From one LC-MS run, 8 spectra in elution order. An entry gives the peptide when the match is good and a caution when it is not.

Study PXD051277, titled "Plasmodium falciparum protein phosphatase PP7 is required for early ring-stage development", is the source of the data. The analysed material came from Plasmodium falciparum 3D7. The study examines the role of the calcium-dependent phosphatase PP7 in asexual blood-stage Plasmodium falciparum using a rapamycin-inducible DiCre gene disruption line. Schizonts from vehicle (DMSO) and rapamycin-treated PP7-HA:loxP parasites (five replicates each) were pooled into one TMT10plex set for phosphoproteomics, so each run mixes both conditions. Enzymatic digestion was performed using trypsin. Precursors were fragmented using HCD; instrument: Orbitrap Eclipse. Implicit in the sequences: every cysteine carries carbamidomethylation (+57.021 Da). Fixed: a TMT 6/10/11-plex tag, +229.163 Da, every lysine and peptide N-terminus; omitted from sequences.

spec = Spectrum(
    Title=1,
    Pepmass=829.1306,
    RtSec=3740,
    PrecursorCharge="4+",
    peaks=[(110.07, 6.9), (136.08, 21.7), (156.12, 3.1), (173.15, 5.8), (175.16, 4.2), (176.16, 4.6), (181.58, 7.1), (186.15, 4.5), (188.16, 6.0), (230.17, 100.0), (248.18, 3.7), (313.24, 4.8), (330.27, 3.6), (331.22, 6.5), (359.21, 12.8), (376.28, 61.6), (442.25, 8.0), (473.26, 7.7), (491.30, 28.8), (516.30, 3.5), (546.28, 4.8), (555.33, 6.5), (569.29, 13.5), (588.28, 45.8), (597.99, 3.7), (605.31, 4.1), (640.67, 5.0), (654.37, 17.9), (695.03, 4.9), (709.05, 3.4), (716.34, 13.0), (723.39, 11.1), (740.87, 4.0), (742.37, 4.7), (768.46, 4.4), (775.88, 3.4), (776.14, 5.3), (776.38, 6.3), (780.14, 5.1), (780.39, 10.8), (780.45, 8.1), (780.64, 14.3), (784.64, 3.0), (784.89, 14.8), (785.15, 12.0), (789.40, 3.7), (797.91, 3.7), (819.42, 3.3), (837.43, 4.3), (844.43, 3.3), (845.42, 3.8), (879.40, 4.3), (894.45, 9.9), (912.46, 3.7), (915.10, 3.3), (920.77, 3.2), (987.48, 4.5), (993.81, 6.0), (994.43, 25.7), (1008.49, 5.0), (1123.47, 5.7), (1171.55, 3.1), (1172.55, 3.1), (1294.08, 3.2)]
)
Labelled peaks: 376.28 [y1]; 491.30 [y2]; 654.37 [y3]; 359.21 [b1]; 473.26 [b2]; 588.28 [b3]; 716.34 [b4]; 879.40 [b5]; 994.43 [b6]; 1123.47 [b7]; 740.87 [b8²⁺]; 546.28 [b9³⁺]; 723.39 [y4-H3PO4]; 837.43 [y5-H3PO4]; 894.45 [y6-H3PO4]; 1008.49 [y7-H3PO4]; 1171.55 [y8-H3PO4]; 331.22 [a1]; 136.08 [Y immonium]; 230.17 [intact tag]; 1172.55 [y8-H3PO4+i]
Match: ENDQYDEKRS(ph)IQYNGNS(ph)YDK
Confidence: very likely
Also possible: ENDQYDEKRSIQY(ph)NGNS(ph)YDK (long shot)
Modified residues: phosphorylation on S10 and phosphorylation on S17
Monoisotopic mass: 3312.4946 Da
Share of listed intensity explained: 62%
Protein: Basal complex protein BCP1 (PF3D7_1436200, Q8ILA2)
Measured neutral mass: 3312.493 Da
Order not shown by the fragments: S10-S17

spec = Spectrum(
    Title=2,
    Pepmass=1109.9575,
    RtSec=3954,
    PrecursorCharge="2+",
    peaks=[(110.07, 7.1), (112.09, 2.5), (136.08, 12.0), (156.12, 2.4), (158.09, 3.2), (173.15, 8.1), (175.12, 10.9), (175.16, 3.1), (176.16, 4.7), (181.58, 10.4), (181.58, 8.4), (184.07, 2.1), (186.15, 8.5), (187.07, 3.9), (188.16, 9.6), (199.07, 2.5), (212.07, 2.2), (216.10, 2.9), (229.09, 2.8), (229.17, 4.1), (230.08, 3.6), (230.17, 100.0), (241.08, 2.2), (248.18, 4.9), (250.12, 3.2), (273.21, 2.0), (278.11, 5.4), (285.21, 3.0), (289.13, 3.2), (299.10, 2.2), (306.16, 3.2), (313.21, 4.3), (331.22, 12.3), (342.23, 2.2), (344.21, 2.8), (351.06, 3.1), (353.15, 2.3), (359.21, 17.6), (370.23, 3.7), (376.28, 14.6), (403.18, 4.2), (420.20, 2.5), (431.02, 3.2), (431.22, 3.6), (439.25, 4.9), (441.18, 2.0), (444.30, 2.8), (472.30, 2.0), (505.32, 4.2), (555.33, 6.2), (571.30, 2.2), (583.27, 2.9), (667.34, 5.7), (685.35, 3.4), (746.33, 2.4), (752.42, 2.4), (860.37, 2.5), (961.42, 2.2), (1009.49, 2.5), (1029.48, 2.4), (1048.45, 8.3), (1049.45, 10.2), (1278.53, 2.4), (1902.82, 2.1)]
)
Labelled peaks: 175.12 [y1]; 306.16 [y2]; 420.20 [y3]; 583.27 [y4]; 746.33 [y5]; 860.37 [y6]; 961.42 [y7]; 1048.45 [y8]; 158.09 [y1-NH3]; 289.13 [y2-NH3]; 403.18 [y3-NH3]; 370.23 [b2-CH4SO]; 112.09 [R-NH3 immonium]; 136.08 [Y immonium]; 230.17 [intact tag]; 1049.45 [y8+i]
Match: M(ox)GS(ph)NNINDSTNYYNMR
Confidence: very likely
Modified residues: oxidation on M1 and phosphorylation on S3
Monoisotopic mass: 2217.9023 Da
Share of listed intensity explained: 44%
Protein: MATH and LRR domain-containing protein PFE0570w (PFE0570w, Q8I3Z1)
Measured neutral mass: 2217.900 Da
Order not shown by the fragments: M1-D8

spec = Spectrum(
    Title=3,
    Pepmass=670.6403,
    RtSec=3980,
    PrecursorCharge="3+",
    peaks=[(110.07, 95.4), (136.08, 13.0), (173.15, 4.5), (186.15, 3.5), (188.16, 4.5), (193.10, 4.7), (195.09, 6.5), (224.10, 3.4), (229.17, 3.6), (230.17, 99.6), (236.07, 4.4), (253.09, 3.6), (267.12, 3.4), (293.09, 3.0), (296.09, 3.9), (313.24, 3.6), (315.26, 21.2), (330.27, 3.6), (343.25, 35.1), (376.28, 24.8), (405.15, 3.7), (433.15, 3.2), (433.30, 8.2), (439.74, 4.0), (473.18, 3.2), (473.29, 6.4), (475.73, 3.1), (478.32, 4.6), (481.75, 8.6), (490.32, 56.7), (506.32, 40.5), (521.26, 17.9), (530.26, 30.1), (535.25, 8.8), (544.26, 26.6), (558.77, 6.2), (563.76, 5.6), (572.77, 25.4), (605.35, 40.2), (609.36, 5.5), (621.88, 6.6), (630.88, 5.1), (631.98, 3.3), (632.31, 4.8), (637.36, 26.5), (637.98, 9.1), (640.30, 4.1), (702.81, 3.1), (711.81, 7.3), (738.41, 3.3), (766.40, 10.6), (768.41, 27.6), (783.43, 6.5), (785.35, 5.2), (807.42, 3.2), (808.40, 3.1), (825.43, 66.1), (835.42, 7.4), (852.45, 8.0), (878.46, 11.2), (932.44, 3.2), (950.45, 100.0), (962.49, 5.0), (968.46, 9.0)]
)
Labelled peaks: 376.28 [y1]; 490.32 [y2]; 605.35 [y3]; 768.41 [y4]; 825.43 [y5]; 962.49 [y6]; 481.75 [y6²⁺]; 343.25 [b1]; 506.32 [b2]; 637.36 [b3]; 766.40 [b4]; 473.29 [y2-NH3]; 807.42 [y5-H2O]; 808.40 [y5-NH3]; 530.26 [y7-H2O²⁺]; 785.35 [y11-H3PO4²⁺]; 835.42 [b5-H3PO4]; 950.45 [b6-H3PO4]; 544.26 [b7-H3PO4²⁺]; 572.77 [b8-H3PO4²⁺]; 711.81 [b10-H3PO4²⁺]; 315.26 [a1]; 478.32 [a2]; 609.36 [a3]; 738.41 [a4]; 637.98 [p-H3PO4³⁺]; 195.09 [int. HG]; 253.09 [int. DH]; 473.18 [int. DHGY]; 110.07 [H immonium]; 136.08 [Y immonium]; 230.17 [intact tag]
Match: IYMES(ph)DHGYDNK
Confidence: near certain
Modified residues: phosphorylation on S5
Monoisotopic mass: 2008.9007 Da
Share of listed intensity explained: 83%
Protein: Uncharacterized protein (PF3D7_1337900, A0A5K1K8U7)
Measured neutral mass: 2008.899 Da
Order not shown by the fragments: S5-D6

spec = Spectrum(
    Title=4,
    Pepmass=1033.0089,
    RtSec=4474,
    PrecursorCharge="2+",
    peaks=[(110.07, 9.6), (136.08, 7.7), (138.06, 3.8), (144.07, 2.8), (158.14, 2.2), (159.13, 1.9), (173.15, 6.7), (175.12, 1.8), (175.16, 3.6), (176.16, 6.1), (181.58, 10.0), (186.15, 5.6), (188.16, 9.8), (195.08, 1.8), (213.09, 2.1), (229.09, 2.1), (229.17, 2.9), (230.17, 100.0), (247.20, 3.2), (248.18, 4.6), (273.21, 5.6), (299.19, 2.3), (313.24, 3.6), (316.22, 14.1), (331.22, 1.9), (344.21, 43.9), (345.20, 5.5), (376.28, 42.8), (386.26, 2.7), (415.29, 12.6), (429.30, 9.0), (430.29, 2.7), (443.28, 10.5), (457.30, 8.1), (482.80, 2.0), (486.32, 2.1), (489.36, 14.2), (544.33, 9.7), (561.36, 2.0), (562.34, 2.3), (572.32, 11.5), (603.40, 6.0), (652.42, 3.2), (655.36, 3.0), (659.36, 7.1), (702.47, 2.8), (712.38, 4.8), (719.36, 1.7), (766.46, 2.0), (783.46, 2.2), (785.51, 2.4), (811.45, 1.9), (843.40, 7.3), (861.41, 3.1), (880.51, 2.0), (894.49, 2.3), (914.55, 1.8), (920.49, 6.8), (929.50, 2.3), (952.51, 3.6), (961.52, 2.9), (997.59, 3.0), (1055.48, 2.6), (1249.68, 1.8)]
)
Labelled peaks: 376.28 [y1]; 489.36 [y2]; 652.42 [y3]; 766.46 [y4]; 880.51 [y5]; 344.21 [b1]; 443.28 [b2]; 572.32 [b3]; 719.36 [b4]; 655.36 [b4-CH4SO]; 712.38 [b5-CH4SO]; 811.45 [b6-CH4SO]; 316.22 [a1]; 415.29 [a2]; 544.33 [a3]; 136.08 [Y immonium]; 230.17 [intact tag]
Match: NVEM(ox)GVT(ph)ENNYIK
Confidence: near certain
Modified residues: oxidation on M4 and phosphorylation on T7
Monoisotopic mass: 2064.0005 Da
Share of listed intensity explained: 60%
Protein: Glideosome associated protein with multiple membrane spans 2 (PF3D7_0423500, Q8IFN1)
Measured neutral mass: 2064.003 Da
Order not shown by the fragments: G5-E8

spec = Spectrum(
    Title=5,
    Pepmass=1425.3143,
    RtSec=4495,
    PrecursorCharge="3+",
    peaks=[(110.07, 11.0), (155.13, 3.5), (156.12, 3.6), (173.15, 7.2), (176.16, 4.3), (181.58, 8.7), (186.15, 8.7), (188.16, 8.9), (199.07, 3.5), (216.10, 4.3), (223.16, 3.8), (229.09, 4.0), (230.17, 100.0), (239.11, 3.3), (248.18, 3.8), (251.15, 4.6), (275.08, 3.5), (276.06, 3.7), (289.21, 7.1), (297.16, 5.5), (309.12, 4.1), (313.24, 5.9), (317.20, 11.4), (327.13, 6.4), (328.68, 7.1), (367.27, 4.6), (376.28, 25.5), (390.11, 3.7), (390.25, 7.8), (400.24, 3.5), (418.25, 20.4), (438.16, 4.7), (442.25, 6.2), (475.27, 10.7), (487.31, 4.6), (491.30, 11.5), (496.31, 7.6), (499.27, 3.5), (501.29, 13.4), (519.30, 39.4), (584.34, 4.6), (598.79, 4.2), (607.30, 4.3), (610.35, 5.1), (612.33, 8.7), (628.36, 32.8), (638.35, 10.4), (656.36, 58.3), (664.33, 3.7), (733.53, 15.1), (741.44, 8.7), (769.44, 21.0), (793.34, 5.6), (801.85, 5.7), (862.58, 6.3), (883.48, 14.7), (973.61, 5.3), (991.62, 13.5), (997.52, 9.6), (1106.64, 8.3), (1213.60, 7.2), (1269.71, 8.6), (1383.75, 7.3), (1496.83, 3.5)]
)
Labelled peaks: 376.28 [y1]; 656.36 [y3]; 328.68 [y3²⁺]; 769.44 [y4]; 883.48 [y5]; 442.25 [y5²⁺]; 997.52 [y6]; 499.27 [y6²⁺]; 418.25 [b2]; 638.35 [y3-H2O]; 400.24 [b2-H2O]; 390.25 [a2]; 519.30 [a3]; 110.07 [H immonium]; 230.17 [intact tag]
Match: TSEQFGQIVSHERDNNYHM(ox)M(ox)DHNNMNNLLS(ph)K
Confidence: long shot
Also possible: TSEQFGQIVSHERDNNYHMM(ox)DHNNM(ox)NNLLS(ph)K (long shot); TSEQFGQIVSHERDNNYHM(ox)MDHNNM(ox)NNLLS(ph)K (long shot)
Measured neutral mass: 4272.921 Da

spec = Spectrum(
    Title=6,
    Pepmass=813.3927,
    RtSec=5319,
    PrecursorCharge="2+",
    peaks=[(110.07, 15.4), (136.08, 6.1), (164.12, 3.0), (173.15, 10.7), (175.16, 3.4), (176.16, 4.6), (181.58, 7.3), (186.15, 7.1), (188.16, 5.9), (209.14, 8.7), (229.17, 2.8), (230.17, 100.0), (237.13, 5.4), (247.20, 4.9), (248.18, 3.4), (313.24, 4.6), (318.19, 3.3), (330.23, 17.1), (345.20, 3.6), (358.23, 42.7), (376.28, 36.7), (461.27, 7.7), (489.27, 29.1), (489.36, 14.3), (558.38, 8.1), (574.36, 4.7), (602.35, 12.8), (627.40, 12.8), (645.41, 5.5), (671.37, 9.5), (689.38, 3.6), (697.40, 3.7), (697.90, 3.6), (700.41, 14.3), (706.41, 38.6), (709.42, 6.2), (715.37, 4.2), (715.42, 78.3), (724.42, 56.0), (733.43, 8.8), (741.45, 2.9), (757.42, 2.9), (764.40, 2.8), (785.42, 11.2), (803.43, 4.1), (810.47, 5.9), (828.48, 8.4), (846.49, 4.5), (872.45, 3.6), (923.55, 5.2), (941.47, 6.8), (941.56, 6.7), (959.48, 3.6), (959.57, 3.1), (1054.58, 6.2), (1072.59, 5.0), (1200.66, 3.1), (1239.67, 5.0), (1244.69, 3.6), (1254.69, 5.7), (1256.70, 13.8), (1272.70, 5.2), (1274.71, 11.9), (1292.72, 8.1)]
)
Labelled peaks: 376.28 [y1]; 489.36 [y2]; 358.23 [b1]; 489.27 [b2]; 602.35 [b3]; 689.38 [b4]; 803.43 [b5]; 558.38 [y3-H3PO4]; 671.37 [b4-H2O]; 785.42 [b5-H2O]; 872.45 [b6-H3PO4]; 330.23 [a1]; 461.27 [a2]; 574.36 [a3]; 764.40 [p-H3PO4²⁺]; 230.17 [intact tag]
Match: QMLSNS(ph)S(ph)LK
Confidence: very likely
Also possible: QMLS(ph)NSS(ph)LK (long shot)
Modified residues: phosphorylation on S6 and phosphorylation on S7
Monoisotopic mass: 1624.7703 Da
Share of listed intensity explained: 41%
Protein: Eukaryotic translation initiation factor 5B (PF3D7_0607000, C6KSR8)
Measured neutral mass: 1624.771 Da
Order not shown by the fragments: none

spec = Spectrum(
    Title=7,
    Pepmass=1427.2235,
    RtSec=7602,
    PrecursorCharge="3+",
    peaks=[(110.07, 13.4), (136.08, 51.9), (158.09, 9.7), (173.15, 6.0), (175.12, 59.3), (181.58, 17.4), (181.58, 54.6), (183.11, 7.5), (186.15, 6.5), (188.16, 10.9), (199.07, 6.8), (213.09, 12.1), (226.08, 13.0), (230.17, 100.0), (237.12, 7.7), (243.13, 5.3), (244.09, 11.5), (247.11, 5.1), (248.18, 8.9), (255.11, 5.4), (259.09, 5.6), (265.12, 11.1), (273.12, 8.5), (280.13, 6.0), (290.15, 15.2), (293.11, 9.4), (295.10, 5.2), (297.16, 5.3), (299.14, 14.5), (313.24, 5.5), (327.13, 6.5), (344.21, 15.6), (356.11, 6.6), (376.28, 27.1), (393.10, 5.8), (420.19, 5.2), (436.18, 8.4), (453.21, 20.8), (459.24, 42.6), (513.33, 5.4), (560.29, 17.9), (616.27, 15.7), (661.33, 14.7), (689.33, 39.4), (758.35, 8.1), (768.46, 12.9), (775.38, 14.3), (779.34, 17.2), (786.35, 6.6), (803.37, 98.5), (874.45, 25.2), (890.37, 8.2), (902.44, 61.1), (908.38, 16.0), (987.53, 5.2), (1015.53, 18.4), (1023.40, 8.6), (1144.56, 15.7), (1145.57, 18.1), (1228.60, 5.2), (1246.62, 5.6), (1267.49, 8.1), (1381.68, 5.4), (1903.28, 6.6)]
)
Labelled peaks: 175.12 [y1]; 290.15 [y2]; 453.21 [y3]; 616.27 [y4]; 779.34 [y5]; 908.38 [y6]; 1023.40 [y7]; 344.21 [b1]; 459.24 [b2]; 560.29 [b3]; 689.33 [b4]; 803.37 [b5]; 902.44 [b6]; 1015.53 [b7]; 1144.56 [b8]; 158.09 [y1-NH3]; 273.12 [y2-NH3]; 436.18 [y3-NH3]; 890.37 [y6-H2O]; 786.35 [b5-NH3]; 661.33 [a4]; 775.38 [a5]; 874.45 [a6]; 987.53 [a7]; 226.08 [int. EN-H2O]; 243.13 [int. IE]; 244.09 [int. EN]; 259.09 [int. EE]; 265.12 [int. YE-CO]; 293.11 [int. YE]; 299.14 [int. YY-CO]; 327.13 [int. YY]; 136.08 [Y immonium]; 230.17 [intact tag]; 1145.57 [b8+i]
Match: NDTENVIET(ph)YENNAS(ph)LNESNDEENEDEYYYDR
Confidence: long shot
Also possible: NDTENVIETY(ph)ENNASLNES(ph)NDEENEDEYYYDR (long shot); NDTENVIETY(ph)ENNAS(ph)LNESNDEENEDEYYYDR (long shot); NDTENVIET(ph)YENNASLNES(ph)NDEENEDEYYYDR (long shot)
Measured neutral mass: 4278.649 Da

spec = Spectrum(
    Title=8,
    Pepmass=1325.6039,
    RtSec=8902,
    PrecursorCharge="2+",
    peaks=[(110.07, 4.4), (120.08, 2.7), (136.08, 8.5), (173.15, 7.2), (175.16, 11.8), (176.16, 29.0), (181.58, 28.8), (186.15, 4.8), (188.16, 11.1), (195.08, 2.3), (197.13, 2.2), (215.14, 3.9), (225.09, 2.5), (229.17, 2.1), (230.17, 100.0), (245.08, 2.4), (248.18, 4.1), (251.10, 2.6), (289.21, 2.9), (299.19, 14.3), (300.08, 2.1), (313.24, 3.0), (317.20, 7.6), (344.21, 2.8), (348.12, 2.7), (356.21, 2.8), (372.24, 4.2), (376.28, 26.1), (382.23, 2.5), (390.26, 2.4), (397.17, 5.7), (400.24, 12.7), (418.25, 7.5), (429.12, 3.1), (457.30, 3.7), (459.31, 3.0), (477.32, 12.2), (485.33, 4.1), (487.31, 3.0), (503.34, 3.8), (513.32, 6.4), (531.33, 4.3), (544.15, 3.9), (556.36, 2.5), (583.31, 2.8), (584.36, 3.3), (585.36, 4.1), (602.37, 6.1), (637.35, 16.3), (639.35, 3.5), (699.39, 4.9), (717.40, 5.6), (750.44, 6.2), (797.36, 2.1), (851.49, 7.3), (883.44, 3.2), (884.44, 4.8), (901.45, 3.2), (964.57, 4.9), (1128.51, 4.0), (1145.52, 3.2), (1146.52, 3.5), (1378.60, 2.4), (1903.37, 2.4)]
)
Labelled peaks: 376.28 [y1]; 477.32 [y2]; 637.35 [y3]; 750.44 [y4]; 851.49 [y5]; 964.57 [y6]; 317.20 [b1]; 418.25 [b2]; 531.33 [b3]; 602.37 [b4]; 717.40 [b5]; 459.31 [y2-H2O]; 400.24 [b2-H2O]; 513.32 [b3-H2O]; 584.36 [b4-H2O]; 699.39 [b5-H2O]; 901.45 [b7-H3PO4]; 1145.52 [b9-H3PO4]; 289.21 [a1]; 390.26 [a2]; 503.34 [a3]; 136.08 [Y immonium]; 230.17 [intact tag]; 1146.52 [b9-H3PO4+i]
Match: STLADS(ph)DEDYS(ph)IITLCTK
Confidence: toss-up
Also possible: STLADS(ph)DEDY(ph)SIITLCTK (toss-up)
Protein: Calcium-dependent protein kinase 5 (CDPK5, A0A5K1K8H0)
Measured neutral mass: 2649.193 Da